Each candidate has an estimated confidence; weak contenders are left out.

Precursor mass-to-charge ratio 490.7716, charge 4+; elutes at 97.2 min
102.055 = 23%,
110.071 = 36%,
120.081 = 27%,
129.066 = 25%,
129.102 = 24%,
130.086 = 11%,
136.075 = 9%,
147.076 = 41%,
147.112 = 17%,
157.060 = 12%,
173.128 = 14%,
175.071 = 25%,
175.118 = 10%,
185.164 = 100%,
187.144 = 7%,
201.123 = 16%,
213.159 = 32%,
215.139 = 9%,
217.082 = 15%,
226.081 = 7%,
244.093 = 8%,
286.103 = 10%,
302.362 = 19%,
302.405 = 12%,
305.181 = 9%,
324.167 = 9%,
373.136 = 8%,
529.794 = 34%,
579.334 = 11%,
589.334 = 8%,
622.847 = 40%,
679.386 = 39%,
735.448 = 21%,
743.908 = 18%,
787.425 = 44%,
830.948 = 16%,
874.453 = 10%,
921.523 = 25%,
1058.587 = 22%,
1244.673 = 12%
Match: VLSSSEISVHWKHVLE[Dehydrated]K, high
Chemical formula: C90H142N24O25; Calculated monoisotopic mass: 1959.0578 Da; Precursor mass error: -0.3 ppm; Bonds covered: 11 of 16; Order not fixed by the main ion series: V1-L2, K12-E16
Fragment ions: 102.055 (immonium E) | 110.071 (immonium H) | 129.102 (y1-18) | 130.086 (y1-17) | 147.076 (internal SS-28) | 147.112 (y1) | 157.060 (internal SS-18) | 173.128 (internal LS-28) | 175.071 (internal SS) | 185.164 (a2) | 201.123 (internal LS) | 213.159 (b2) | 217.082 (internal SE) | 324.167 (internal SVH) | 529.794 (y8^2) | 579.334 (y9^2) | 622.847 (y10^2) | 679.386 (y11^2) | 735.448 (y6) | 743.908 (y12^2) | 787.425 (y13^2) | 830.948 (y14^2) | 874.453 (y15^2) | 921.523 (y7) | 1058.587 (y8) | 1244.673 (y10)

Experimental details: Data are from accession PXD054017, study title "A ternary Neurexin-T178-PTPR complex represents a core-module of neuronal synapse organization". Species in the dataset: Mus musculus and Rattus norvegicus. The protease here was trypsin. Fragmentation technique: HCD.